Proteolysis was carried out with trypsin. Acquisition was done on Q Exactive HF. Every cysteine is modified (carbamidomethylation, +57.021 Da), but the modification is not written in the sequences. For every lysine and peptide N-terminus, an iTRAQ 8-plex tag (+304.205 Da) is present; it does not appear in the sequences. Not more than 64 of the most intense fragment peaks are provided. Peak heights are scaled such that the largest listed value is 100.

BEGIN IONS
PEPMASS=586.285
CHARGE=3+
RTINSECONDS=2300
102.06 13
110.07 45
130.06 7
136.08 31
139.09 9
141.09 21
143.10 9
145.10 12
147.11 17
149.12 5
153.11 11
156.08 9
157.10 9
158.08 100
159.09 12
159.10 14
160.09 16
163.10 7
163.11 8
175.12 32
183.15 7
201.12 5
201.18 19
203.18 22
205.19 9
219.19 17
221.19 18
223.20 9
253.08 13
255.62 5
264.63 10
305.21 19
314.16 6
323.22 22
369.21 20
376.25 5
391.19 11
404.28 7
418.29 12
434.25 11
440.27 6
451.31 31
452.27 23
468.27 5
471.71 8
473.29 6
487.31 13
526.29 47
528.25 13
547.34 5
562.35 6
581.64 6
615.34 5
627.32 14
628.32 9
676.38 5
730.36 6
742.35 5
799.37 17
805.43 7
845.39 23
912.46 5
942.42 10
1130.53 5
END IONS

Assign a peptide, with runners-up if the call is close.
FYDDLGDVHTDR, probability 0.99

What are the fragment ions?
175.12 y1, 391.19 y3, 528.25 y4, 264.63 y4++, 627.32 y5, 314.16 y5++, 742.35 y6, 799.37 y7, 912.46 y8, 615.34 b2, 730.36 b3, 845.39 b4, 1130.53 b7, 255.62 y4-H2O++, 110.07 imm H, 136.08 imm Y

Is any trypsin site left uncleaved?
None were missed.